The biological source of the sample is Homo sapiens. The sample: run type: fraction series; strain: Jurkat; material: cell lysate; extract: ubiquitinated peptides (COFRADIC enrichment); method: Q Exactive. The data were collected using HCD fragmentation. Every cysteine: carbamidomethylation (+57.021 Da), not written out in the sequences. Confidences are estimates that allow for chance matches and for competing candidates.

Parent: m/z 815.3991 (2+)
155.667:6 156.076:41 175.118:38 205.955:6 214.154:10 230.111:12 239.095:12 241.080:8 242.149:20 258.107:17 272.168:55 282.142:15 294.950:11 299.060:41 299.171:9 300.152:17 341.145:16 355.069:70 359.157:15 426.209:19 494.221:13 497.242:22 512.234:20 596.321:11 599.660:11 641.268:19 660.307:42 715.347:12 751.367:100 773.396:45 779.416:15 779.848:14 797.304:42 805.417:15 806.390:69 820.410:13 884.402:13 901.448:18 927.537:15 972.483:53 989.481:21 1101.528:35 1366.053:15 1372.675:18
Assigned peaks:
156.076 → y1 +H
426.209 → y4 +AQA
497.242 → y5 +A
660.307 → y6 +Y
773.396 → y7 +L
901.448 → y8 +Q
972.483 → y9 +A
1101.528 → y10 +E
1372.675 → y12 +TK(ac)
751.367 → y13(2+) +E
258.107 → b2 +QE
359.157 → b3 +T
241.080 → b2-17
341.145 → b3-18
512.234 → b4-17
641.268 → b5-17
230.111 → a2
806.390 → prec-18(2+)
214.154 → internal QL-28
242.149 → internal QL
282.142 → internal K(ac)E-18
300.152 → internal K(ac)E
Best match: QETK(ac)EAQLYAAQAH (almost certain)
Chemical formula: C70H108N20O25; Theoretical neutral mass: 1628.7794 Da; Precursor error: +2.6 ppm; Backbone bonds with an ion: 11 of 13; Protein: Nuclear autoantigenic sperm protein (NASP, P49321); Location: 532-545; Taxon: Homo sapiens; Order not shown by the fragments: A11-A13